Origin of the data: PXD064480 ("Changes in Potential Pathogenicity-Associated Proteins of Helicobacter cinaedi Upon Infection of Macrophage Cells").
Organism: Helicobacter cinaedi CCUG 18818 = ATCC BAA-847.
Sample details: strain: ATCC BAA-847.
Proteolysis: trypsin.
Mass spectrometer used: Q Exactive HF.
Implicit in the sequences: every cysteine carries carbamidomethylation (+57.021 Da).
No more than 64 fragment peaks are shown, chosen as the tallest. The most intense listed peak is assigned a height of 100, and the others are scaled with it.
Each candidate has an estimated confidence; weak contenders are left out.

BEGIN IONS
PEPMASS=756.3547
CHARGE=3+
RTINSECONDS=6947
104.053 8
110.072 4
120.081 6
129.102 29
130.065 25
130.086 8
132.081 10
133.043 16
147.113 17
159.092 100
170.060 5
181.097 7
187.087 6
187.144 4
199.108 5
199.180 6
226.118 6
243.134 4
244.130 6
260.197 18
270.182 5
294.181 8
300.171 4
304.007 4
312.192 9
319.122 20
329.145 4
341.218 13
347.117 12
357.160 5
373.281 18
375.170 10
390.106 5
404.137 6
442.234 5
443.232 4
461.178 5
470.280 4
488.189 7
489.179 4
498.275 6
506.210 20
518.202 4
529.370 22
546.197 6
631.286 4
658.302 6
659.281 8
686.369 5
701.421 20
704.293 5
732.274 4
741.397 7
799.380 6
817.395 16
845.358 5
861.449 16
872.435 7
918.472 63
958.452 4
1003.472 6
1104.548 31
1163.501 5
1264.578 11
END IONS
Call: MDKMPTLWCWGCGDGVILK
Est. probability: 0.99
Modifications: only the fixed ones; Elemental formula: C100H155N25O27S4; Monoisotopic mass: 2266.0407 Da; Matched intensity: 76%; Backbone bonds with an ion: 12 of 18; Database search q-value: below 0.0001; Protein match: 2-oxoglutarate-acceptor oxidoreductase subunit OorB (oorB, A0ABN0B8A6); Protein's organism: Helicobacter cinaedi; Residues whose order the peaks leave open: M1-K3, P5-L7, G13-D14, G15-V16
Peaks accounted for: imm. M 104.053, y1-H2O 129.102, y1-NH3 130.086, imm. C(cam) 133.043, y1 147.113, imm. W 159.092, int PT-H2O 181.097, y3²⁺ 187.144, int PT 199.108, int DK 244.130, y2 260.197, int GVI 270.182, int PTL-H2O 294.181, int LW 300.171, int PTL 312.192, int WC-CO 319.122, int GDGV 329.145, int WC 347.117, b3-H2O 357.160, y3 373.281, b3 375.170, int GCGD 390.106, int CWG 404.137, int MPTL 443.232, b4-NH3 489.179, b4 506.210, y5 529.370, int PTLWC 658.302, y7 701.421, b7-H2O 799.380, b7 817.395, y8 861.449, y9 918.472, b8 1003.472, y10 1104.548, b9 1163.501, y11 1264.578